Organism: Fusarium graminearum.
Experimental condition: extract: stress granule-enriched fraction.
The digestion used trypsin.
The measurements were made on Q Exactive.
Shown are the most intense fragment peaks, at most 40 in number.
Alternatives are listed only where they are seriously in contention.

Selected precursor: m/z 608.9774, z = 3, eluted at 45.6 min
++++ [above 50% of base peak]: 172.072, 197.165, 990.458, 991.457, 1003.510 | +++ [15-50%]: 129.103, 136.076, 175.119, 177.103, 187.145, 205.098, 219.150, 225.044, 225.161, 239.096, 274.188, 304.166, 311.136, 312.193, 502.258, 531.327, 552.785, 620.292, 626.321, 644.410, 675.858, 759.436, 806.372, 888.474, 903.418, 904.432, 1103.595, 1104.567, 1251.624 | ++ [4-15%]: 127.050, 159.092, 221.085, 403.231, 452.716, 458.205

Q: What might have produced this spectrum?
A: GNVGFVFTN[Deamidated]EDLKEVR (0.99)

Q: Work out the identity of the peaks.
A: 175.119: y1+ +R, 274.188: y2+ +V, 403.231: y3+ +E, 531.327: y4+ +K, 644.410: y5+ +L, 759.436: y6+ +D, 888.474: y7+ +E, 1003.510: y8+ +N[Deamidated], 502.258: y8++, 1104.567: y9+ +T, 552.785: y9++, 1251.624: y10+ +F, 626.321: y10++, 675.858: y11++ +V, 172.072: b2+ +GN, 311.136: b4-NH3+, 458.205: b5-NH3+, 177.103: int(GF-CO), 205.098: int(GF), 304.166: int(VGF)

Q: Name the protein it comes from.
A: 60S acidic ribosomal protein P0 (FUG_LOCUS477282, A0A4U9EUQ8, Gibberella zeae), residues 81 to 96.